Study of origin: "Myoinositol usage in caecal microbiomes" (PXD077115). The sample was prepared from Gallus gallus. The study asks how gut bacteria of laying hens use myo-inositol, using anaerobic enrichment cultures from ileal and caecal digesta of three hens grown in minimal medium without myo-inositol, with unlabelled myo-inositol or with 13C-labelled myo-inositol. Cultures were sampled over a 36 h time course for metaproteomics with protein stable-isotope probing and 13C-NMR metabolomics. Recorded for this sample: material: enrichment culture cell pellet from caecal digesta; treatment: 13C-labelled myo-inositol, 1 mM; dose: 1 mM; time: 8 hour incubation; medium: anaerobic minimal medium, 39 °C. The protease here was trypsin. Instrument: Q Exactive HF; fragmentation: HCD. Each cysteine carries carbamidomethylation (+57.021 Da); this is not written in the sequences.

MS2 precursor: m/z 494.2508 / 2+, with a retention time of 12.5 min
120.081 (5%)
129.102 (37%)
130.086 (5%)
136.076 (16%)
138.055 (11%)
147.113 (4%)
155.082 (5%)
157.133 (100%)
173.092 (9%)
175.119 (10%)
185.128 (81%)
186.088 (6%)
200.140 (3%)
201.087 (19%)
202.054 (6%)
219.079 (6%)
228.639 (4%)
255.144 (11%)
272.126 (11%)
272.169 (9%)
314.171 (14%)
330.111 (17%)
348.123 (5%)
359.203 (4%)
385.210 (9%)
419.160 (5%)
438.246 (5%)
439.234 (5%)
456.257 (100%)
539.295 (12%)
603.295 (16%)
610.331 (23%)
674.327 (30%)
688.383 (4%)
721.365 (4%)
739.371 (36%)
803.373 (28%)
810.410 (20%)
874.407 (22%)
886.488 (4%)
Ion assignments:
* 175.119 = y1 +R
* 272.169 = y2 +P
* 359.203 = y3 +S
* 456.257 = y4 +P
* 603.295 = y5 +M[Oxidation]
* 674.327 = y6 +A
* 803.373 = y7 +E
* 874.407 = y8 +A
* 185.128 = b2 +LA
* 314.171 = b3 +E
* 385.210 = b4 +A
* 255.144 = y2-17
* 438.246 = y4-18
* 439.234 = y4-17
* 539.295 = y5-64
* 610.331 = y6-64
* 739.371 = y7-64
* 810.410 = y8-64
* 157.133 = a2
* 173.092 = internal AE-28
* 201.087 = internal AE
* 219.079 = internal AM[Oxidation]
* 272.126 = internal AEA
* 330.111 = internal EAM[Oxidation]-18
* 348.123 = internal EAM[Oxidation]
* 419.160 = internal AEAM[Oxidation]
Possible peptides:
* LAEAM[Oxidation]PSPR - 0.99
Modified residues: oxidation on M5
Monoisotopic mass: 986.4855 Da
Mass error: +1.5 ppm
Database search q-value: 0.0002
From protein: Sulfotransferase (SULT1C, Q90WR6)
Residues whose order the peaks leave open: none